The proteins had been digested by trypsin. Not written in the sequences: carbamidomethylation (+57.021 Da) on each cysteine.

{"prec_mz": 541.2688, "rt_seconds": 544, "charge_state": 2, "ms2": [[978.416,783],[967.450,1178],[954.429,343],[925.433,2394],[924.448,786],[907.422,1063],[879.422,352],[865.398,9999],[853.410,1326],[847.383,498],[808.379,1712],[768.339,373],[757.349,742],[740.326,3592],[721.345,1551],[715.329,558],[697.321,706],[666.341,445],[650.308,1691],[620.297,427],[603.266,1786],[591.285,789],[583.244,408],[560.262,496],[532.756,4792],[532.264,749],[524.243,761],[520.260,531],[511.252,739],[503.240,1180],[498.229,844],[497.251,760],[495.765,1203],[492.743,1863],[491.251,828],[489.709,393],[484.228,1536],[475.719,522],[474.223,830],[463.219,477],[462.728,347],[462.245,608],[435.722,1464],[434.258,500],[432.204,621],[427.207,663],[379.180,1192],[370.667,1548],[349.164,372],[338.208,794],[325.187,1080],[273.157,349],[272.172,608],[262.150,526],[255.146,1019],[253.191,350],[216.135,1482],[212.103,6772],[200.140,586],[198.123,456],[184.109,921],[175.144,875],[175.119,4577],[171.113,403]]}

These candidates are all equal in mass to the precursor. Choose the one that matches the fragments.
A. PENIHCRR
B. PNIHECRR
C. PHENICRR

Choice B, PNIHECRR. b and y ions matched to peaks: 5 for A, 12 for B and 5 for C.

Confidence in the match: 0.99
Peak labels: 175.119 [y1]; 184.109 [a2]; 212.103 [b2]; 325.187 [b3]; 370.667 [y5-NH3++]; 379.180 [y5++]; 427.207 [y6-NH3++]; 435.722 [y6++]; 462.245 [b4]; 474.223 [y3-NH3]; 484.228 [y7-NH3++]; 491.251 [y3]; 492.743 [y7++]; 532.264 [p-H2O++]; 532.756 [p-NH3++]; 583.244 [int. HECR]; 591.285 [b5]; 603.266 [y4-NH3]; 620.297 [y4]; 740.326 [y5-NH3]; 757.349 [y5]; 853.410 [y6-NH3]; 879.422 [a7]; 907.422 [b7]; 967.450 [y7-NH3]